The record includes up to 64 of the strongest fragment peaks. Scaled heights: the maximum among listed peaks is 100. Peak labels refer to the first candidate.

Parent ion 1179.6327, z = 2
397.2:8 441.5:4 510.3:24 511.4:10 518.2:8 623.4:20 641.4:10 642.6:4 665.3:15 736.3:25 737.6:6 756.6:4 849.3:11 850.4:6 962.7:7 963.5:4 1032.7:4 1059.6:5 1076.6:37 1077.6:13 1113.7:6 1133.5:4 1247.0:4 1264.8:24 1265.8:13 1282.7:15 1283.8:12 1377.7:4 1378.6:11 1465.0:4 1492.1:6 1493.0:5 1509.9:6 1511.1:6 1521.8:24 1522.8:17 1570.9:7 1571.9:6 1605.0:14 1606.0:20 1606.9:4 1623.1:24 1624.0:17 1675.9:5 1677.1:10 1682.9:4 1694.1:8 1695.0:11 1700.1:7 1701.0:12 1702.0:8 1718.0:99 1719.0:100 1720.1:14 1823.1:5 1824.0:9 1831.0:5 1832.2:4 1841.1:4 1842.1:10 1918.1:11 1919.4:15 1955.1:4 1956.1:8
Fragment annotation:
- y17 13C, 1719.0
- y17, 1718.0
- y10, 1076.6
- y7, 736.3
- b13-H2O, 1264.8
- y15, 1521.8
- b5-H2O, 510.3
- b16, 1623.1
- b6-H2O, 623.4
- b16-NH3, 1606.0
- b16 13C, 1624.0
- y15 13C, 1522.8
- y6, 665.3
- b13, 1282.7
- b16-H2O, 1605.0
- b13-H2O 13C, 1265.8
- y10 13C, 1077.6
- y17-NH3, 1701.0
- b13 13C, 1283.8
- y19, 1918.1
- y8, 849.3
- b5-H2O 13C, 511.4
- b6, 641.4
- b17-NH3, 1677.1
- b18-NH3, 1824.0
- y5, 518.2
- b17, 1694.1
- y17-NH3 13C, 1702.0
- y17-H2O, 1700.1
- y9, 962.7
- y8 13C, 850.4
- b15-H2O, 1492.1
- b15, 1509.9
- y10-NH3, 1059.6
- b18-H2O, 1823.1
- y18, 1831.0
- b17-H2O, 1675.9
- b4, 441.5
- y13, 1377.7
- b19, 1955.1
- b18, 1841.1
- b16-NH3 13C, 1606.9
- y18 13C, 1832.2
- y14, 1465.0
Match: DVLLSIPVGSSTINLLAFNGAQE (confidence 99%)
Monoisotopic mass: 2357.2478 Da | Precursor mass error: +1.3 ppm | Matched intensity: 83% | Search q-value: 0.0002 | Observed mass: 2357.251 Da

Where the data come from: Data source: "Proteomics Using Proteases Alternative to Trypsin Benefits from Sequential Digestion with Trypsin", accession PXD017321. Sample source (organism): Schizosaccharomyces pombe OY26. Recorded for this sample: strain: oy26; material: whole cell lysate; extract: in-gel digest with AspN. Protease used: Asp-N. The mass spectrometer used was LTQ Orbitrap Elite, with CID as the fragmentation method. The fragment scans are low resolution (about ±0.5 m/z).